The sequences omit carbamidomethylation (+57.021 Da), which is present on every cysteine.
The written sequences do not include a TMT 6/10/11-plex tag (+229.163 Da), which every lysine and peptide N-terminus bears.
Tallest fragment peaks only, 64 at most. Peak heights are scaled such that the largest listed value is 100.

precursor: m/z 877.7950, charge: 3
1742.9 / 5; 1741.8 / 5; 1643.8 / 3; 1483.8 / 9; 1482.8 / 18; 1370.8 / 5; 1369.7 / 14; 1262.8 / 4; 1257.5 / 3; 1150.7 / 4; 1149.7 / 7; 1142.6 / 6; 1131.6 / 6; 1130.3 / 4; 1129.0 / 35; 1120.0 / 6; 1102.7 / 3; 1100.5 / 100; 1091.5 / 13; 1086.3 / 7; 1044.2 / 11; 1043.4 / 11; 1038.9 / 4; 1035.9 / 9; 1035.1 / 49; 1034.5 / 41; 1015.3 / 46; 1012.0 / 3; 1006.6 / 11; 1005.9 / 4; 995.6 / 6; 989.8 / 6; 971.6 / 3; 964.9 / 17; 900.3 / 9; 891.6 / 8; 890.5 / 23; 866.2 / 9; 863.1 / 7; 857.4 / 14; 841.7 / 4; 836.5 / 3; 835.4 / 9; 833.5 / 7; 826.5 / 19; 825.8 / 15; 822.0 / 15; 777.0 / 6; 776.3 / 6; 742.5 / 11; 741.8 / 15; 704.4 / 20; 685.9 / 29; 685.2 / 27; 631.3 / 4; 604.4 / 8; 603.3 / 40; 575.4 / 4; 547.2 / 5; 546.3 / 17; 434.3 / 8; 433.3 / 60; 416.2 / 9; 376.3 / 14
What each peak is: {"376.3": "y1", "416.2": "b2", "433.3": "y2", "434.3": "y2 13C", "546.3": "y3", "547.2": "y3 13C", "575.4": "y9++", "603.3": "y4", "604.4": "y4 13C", "631.3": "b4", "685.2": "b10++", "704.4": "y5", "741.8": "b11++", "822.0": "b12++", "833.5": "y6", "835.4": "b6", "836.5": "b6 13C", "890.5": "y7", "891.6": "y7 13C", "900.3": "b14++", "964.9": "b15++", "971.6": "y8-H2O", "995.6": "b7", "1005.9": "b16-H2O++", "1015.3": "b16++", "1034.5": "b17-H2O++", "1043.4": "b17++", "1100.5": "b18++", "1129.0": "b19++", "1131.6": "y9-H2O", "1142.6": "b8", "1149.7": "y9", "1150.7": "y9 13C", "1262.8": "y10", "1369.7": "b10", "1370.8": "b10 13C", "1482.8": "b11", "1483.8": "b11 13C", "1741.8": "b13", "1742.9": "b13 13C"}
Best candidate: SVSQGFCFNILCVGETGLGK
Estimated confidence: 99%
Lower-ranked matches: none
Modifications: only the fixed ones; Formula: C110[13C]8H189N27[15N]2O34S2; Calculated monoisotopic mass: 2630.3602 Da; Bond coverage: 15 of 19; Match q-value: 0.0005; Protein: Septin-6 (SEPTIN6, Q14141); Residues: 36-55; Residues whose order the peaks leave open: S1-V2, S3-Q4, G5-F6, N9-I10

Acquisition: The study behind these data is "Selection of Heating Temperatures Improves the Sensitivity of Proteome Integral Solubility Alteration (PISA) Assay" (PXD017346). Species sampled: Homo sapiens. Lysates reduced (TCEP), alkylated (iodoacetamide), SP3 on-bead Lys-C/trypsin digestion, TMT labelling, pooling, high-pH reversed-phase fractionation into 24 fractions; LC-MS/MS with FAIMS on Orbitrap Fusion. Sample details: material: cell line lysate. The peptides result from digestion with trypsin. MS2 spectra: CID, acquired on Orbitrap Fusion. Fragment tolerance: 0.5 m/z.